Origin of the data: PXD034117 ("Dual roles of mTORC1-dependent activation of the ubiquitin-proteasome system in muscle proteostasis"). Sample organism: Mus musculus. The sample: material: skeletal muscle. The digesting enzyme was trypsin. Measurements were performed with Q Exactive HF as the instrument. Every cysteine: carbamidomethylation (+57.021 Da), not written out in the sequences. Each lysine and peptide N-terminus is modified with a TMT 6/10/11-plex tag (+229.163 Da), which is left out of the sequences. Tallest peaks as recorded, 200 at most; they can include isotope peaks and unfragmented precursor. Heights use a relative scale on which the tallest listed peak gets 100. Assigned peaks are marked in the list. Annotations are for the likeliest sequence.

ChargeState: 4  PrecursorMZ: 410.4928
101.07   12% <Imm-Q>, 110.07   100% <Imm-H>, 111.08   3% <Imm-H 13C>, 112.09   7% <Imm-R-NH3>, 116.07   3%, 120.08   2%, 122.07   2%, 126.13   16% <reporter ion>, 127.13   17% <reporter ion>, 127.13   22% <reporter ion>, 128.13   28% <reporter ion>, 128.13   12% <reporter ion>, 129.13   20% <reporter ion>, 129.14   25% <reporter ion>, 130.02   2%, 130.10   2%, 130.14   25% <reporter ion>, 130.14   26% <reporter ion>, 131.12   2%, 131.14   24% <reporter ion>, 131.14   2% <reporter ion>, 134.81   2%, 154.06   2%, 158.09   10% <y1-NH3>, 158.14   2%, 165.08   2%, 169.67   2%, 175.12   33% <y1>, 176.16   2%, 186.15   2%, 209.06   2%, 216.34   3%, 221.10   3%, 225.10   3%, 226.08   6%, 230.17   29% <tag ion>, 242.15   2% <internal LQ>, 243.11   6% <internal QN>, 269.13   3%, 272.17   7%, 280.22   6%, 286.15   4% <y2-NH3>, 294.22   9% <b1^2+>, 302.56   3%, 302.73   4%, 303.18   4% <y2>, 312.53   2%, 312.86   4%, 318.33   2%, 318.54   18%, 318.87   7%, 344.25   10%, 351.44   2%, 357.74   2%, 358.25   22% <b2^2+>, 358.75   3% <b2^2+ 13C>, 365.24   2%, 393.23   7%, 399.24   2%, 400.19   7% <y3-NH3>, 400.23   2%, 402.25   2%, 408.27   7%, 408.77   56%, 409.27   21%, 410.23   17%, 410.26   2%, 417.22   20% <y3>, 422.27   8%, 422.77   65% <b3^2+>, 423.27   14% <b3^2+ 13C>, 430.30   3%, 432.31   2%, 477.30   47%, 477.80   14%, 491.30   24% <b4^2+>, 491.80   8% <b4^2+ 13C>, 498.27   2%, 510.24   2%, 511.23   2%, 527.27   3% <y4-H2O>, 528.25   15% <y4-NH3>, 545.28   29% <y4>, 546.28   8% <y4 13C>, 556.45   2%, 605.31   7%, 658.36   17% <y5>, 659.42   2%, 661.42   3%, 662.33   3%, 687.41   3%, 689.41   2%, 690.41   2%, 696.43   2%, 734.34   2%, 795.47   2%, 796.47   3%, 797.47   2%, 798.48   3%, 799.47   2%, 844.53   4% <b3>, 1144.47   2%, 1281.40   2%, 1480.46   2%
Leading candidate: KQEHLQNQR, almost certain
PTMs: only the fixed ones | Calculated mass: 1637.9367 Da | Precursor mass error: +3.3 ppm | Share of listed intensity explained: 66% | Backbone bonds with an ion: 8 of 8 | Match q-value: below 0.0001 | Organism: Mus musculus | Precursor neutral mass: 1637.942 Da | Stretches of unproven order: none